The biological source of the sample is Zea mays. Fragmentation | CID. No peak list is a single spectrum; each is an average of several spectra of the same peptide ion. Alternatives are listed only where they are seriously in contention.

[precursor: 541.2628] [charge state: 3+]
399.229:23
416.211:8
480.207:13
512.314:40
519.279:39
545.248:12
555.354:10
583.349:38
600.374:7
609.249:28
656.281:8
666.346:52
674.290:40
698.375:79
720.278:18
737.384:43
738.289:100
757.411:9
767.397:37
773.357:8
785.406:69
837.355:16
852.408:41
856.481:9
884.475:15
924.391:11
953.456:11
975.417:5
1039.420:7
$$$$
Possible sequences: {"RIELADSVEEM[Oxidation]GEK": "confident, 99%"}
PTMs: oxidation on M11 | Chemical formula: C66H112N18O27S | Theoretical neutral mass: 1620.7665 Da | Protein's organism: Zea mays
Peak annotations: 480.207 [y4], 609.249 [y5], 738.289 [y6], 837.355 [y7], 924.391 [y8], 1039.420 [y9], 399.229 [b3], 512.314 [b4], 583.349 [b5], 698.375 [b6], 785.406 [b7], 884.475 [b8], 416.211 [y4-CH4SO], 545.248 [y5-CH4SO], 674.290 [y6-CH4SO], 720.278 [y6-H2O], 773.357 [y7-CH4SO], 975.417 [y9-CH4SO], 767.397 [b7-H2O], 555.354 [a5], 757.411 [a7], 856.481 [a8]